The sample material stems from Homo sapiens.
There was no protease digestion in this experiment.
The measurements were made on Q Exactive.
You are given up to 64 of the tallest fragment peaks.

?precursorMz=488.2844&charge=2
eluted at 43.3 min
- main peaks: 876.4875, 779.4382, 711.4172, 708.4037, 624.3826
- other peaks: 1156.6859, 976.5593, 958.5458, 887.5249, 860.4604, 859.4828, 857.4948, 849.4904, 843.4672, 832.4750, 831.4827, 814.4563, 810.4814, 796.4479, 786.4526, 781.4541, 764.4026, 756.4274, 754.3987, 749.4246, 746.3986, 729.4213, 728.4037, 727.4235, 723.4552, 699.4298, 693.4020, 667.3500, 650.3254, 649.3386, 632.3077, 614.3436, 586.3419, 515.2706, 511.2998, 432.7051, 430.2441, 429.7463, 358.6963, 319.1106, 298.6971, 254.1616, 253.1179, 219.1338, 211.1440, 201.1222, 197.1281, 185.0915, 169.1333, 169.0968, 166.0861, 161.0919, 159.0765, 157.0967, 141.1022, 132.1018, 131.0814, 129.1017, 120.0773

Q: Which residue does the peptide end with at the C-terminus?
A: Phenylalanine [F].

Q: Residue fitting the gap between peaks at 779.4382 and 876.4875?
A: A gap of 97.0493 fits proline (P), residue mass 97.0528.

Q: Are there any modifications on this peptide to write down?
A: None to report.

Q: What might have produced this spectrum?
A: VPASRVLSF
Probability: 0.98

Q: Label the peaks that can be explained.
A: 131.0814 internal-AS-CO | 141.1022 internal-PA-CO | 159.0765 internal-AS | 166.0861 y(1) | 169.0968 internal-PA | 169.1333 a(2) | 197.1281 b(2) | 201.1222 internal-LS | 253.1179 y(2) | 429.7463 y(8)-H2O^2 | 511.2998 b(5) | 624.3826 internal-PASRVL | 708.4037 y(6) | 723.4552 b(7) | 779.4382 y(7) | 810.4814 b(8) | 876.4875 y(8)

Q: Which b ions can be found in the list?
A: b2, b5, b7 and b8.